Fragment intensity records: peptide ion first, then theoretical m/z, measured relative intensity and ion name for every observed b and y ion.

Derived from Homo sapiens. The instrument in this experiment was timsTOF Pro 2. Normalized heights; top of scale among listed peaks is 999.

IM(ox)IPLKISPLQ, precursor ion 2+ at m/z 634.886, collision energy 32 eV
(260.160, 87) "y2+",
(261.127, 624) "b2+",
(357.213, 371) "y3+",
(374.211, 397) "b3+",
(444.245, 246) "y4+",
(471.264, 166) "b4+",
(557.329, 269) "y5+",
(584.348, 83) "b5+",
(685.424, 95) "y6+",
(798.508, 250) "y7+",
(825.527, 163) "b7+",
(895.561, 999) "y8+",
(912.559, 235) "b8+",
(1008.645, 401) "y9+",
(1009.611, 42) "b9+",
(1122.696, 87) "b10+"

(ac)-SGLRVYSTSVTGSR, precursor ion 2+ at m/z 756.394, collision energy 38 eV
(300.155, 812) "b3+",
(420.220, 724) "y4+",
(456.257, 373) "b4+",
(519.289, 604) "y5+",
(555.325, 999) "b5+",
(606.321, 505) "y6+",
(707.368, 274) "y7+",
(718.388, 736) "b6+",
(794.400, 812) "y8+",
(805.420, 955) "b7+",
(906.468, 736) "b8+",
(957.464, 615) "y9+",
(993.500, 823) "b9+",
(1056.532, 230) "y10+",
(1092.568, 505) "b10+",
(1250.638, 252) "b12+",
(1337.670, 252) "b13+"

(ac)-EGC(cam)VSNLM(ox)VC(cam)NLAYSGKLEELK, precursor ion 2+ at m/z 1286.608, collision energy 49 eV
(389.239, 620) "y3+",
(631.366, 758) "y5+",
(816.483, 879) "y7+",
(903.515, 999) "y8+",
(1137.615, 431) "y10+",
(1250.699, 465) "y11+"

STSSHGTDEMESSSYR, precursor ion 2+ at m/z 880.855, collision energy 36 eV
(425.214, 999) "y3+",
(500.210, 771) "b5+",
(599.278, 342) "y5+",
(988.404, 171) "y8+",
(1103.431, 528) "y9+",
(1162.432, 143) "b11+",
(1204.479, 642) "y10+",
(1398.559, 585) "y12+"

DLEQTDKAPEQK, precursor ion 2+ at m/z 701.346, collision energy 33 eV
(358.161, 420) "b3+",
(486.219, 233) "b4+",
(501.267, 999) "y4+",
(572.304, 639) "y5+",
(587.267, 473) "b5+",
(700.399, 400) "y6+",
(702.294, 326) "b6+",
(815.426, 333) "y7+",
(830.389, 93) "b7+",
(901.426, 433) "b8+",
(916.473, 493) "y8+",
(998.479, 333) "b9+",
(1044.532, 473) "y9+",
(1127.521, 400) "b10+",
(1173.575, 166) "y10+",
(1255.580, 386) "b11+"

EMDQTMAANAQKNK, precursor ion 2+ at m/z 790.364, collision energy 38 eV
(261.156, 861) "y2+",
(389.251, 250) "y3+",
(504.176, 562) "b4+",
(517.309, 312) "y4+",
(588.346, 849) "y5+",
(605.224, 387) "b5+",
(702.389, 687) "y6+",
(736.264, 999) "b6+",
(773.426, 899) "y7+",
(807.301, 624) "b7+",
(844.464, 287) "y8+",
(878.338, 549) "b8+",
(975.504, 587) "y9+",
(1076.552, 337) "y10+",
(1191.477, 325) "b11+",
(1319.637, 587) "y12+"

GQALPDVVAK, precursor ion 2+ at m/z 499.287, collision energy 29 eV
(257.124, 314) "b3+",
(317.218, 111) "y3+",
(370.208, 95) "b4+",
(416.287, 122) "y4+",
(531.314, 85) "y5+",
(628.366, 999) "y6+",
(681.357, 99) "b7+",
(741.451, 444) "y7+",
(780.425, 45) "b8+",
(812.488, 818) "y8+"

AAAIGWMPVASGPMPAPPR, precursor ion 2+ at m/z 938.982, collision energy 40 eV
(384.224, 815) "b5+",
(537.314, 999) "y5+",
(570.303, 884) "b6+",
(668.355, 539) "y6+",
(701.344, 609) "b7+",
(765.408, 126) "y7+",
(798.397, 586) "b8+",
(822.429, 241) "y8+",
(909.461, 517) "y9+",
(968.502, 609) "b10+",
(980.498, 287) "y10+",
(1055.534, 505) "b11+",
(1079.567, 287) "y11+",
(1176.619, 620) "y12+",
(1307.660, 494) "y13+",
(1508.739, 413) "b16+"

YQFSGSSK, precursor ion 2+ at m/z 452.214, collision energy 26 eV
(234.145, 190) "y2+",
(292.129, 266) "b2+",
(321.177, 101) "y3+",
(378.198, 157) "y4+",
(439.198, 76) "b3+",
(465.230, 420) "y5+",
(583.251, 17) "b5+",
(612.299, 999) "y6+",
(740.357, 292) "y7+",
(757.315, 73) "b7+"

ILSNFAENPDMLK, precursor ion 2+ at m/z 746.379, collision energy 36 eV
(227.175, 747) "b2+",
(260.197, 326) "y2+",
(314.207, 475) "b3+",
(391.237, 400) "y3+",
(428.250, 554) "b4+",
(506.264, 361) "y4+",
(575.319, 440) "b5+",
(603.317, 559) "y5+",
(646.356, 247) "b6+",
(717.360, 237) "y6+",
(775.398, 242) "b7+",
(846.403, 534) "y7+",
(889.441, 272) "b8+",
(917.440, 999) "y8+",
(1064.508, 49) "y9+",
(1101.521, 49) "b10+",
(1178.551, 287) "y10+",
(1232.562, 64) "b11+",
(1265.583, 588) "y11+",
(1345.646, 341) "b12+",
(1378.667, 228) "y12+"

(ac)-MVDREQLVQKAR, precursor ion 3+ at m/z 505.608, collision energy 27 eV
(374.251, 500) "y3+",
(401.182, 110) "b6++",
(502.310, 360) "y4+",
(601.378, 609) "y5+",
(621.849, 999) "y10++",
(671.383, 799) "y11++",
(714.462, 290) "y6+",
(801.356, 200) "b6+",
(914.440, 539) "b7+",
(971.563, 440) "y8+"

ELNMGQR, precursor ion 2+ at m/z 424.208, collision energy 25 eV
(243.134, 91) "b2+",
(303.178, 65) "y2+",
(357.177, 57) "b3+",
(360.199, 282) "y3+",
(488.217, 22) "b4+",
(491.239, 375) "y4+",
(545.239, 29) "b5+",
(605.282, 999) "y5+",
(718.366, 56) "y6+"

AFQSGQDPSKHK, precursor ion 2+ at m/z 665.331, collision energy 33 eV
(284.172, 999) "y2+",
(347.171, 440) "b3+",
(596.352, 751) "y5+",
(619.283, 503) "b6+",
(711.378, 464) "y6+",
(734.310, 543) "b7+",
(839.437, 384) "y7+",
(896.458, 616) "y8+",
(983.490, 695) "y9+",
(1046.490, 496) "b10+",
(1111.549, 344) "y10+"